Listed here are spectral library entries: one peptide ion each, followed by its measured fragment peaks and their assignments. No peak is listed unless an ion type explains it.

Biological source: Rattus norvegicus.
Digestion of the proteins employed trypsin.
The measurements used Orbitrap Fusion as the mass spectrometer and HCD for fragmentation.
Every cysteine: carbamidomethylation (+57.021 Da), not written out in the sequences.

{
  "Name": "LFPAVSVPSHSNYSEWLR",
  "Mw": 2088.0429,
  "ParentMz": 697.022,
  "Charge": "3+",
  "peak_mz": [110.0710, 120.0806, 136.0754, 141.1020, 143.1173, 159.0919, 169.0968, 171.1129, 175.1193, 233.1644, 240.1345, 258.1454, 261.1597, 268.1652, 355.1977, 454.2677, 474.2838, 596.2786, 610.3038, 639.7966, 640.2968, 679.3203, 688.3218, 690.3596, 737.8528, 772.8723, 781.3749, 781.8727, 821.8917, 822.4005, 830.9061, 853.4180, 866.4254, 905.9523, 914.9571, 967.4664, 1054.4937, 1191.5498, 1278.5859, 1375.6371, 1561.7240],
  "rel": [14, 51, 4, 38, 4, 6, 74, 4, 9, 49, 4, 4, 13, 27, 13, 6, 5, 14, 58, 4, 5, 13, 100, 8, 15, 6, 26, 30, 5, 6, 55, 7, 31, 4, 31, 8, 28, 5, 7, 60, 5],
  "label": ["immonium H", "immonium F", "immonium Y", "int PA-CO", "int AV-CO", "immonium W", "int PA", "int AV", "y1", "a2", "int AVS-H2O", "int AVS", "b2", "int PAV", "int PAVS", "int PAVSV", "y3", "y9^2+", "b12-NH3^2+", "y10^2+", "y10^2+ 13C", "y11-H2O^2+", "y11^2+", "y5", "y12^2+", "y13-NH3^2+", "y13^2+", "y13^2+ 13C", "y14-H2O^2+", "y14-NH3^2+", "y14^2+", "y6", "y15^2+", "y16-H2O^2+", "y16^2+", "y7", "y8", "y9", "y10", "y11", "y13"]
}
How sure: very high, 99%

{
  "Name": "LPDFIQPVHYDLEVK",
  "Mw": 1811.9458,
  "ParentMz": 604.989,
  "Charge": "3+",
  "peak_mz": [110.0710, 120.0805, 129.1023, 130.0865, 136.0758, 147.1128, 183.1499, 185.0924, 211.1438, 213.0867, 235.1077, 242.1476, 246.1812, 263.1020, 326.1714, 360.1554, 445.2424, 452.2308, 473.2412, 488.3083, 550.2906, 567.2946, 601.2967, 603.3358, 614.3191, 663.3306, 670.8633, 714.3804, 744.3998, 766.3938, 801.9058, 850.4374, 903.4580, 1002.5318, 1099.5779, 1210.6095, 1227.6311],
  "rel": [31, 20, 33, 26, 8, 47, 25, 24, 15, 52, 12, 18, 52, 23, 8, 38, 16, 29, 23, 12, 34, 100, 34, 12, 10, 14, 14, 16, 47, 31, 61, 22, 43, 9, 87, 16, 13],
  "label": ["immonium H", "immonium F", "y1-H2O", "y1-NH3", "immonium Y", "y1", "a2", "int PD-CO", "b2", "int PD", "int DF-CO", "int IQ", "y2", "int DF", "b3", "int PDF", "a4", "y7^2+", "b4", "y4", "y9^2+", "y14^3+", "int PDFIQ", "y5", "y10^2+", "b11^2+", "y11^2+", "b6", "y12^2+", "y6", "y13^2+", "y14^2+", "y7", "y8", "y9", "b10", "y10"]
}
How sure: very high, 99%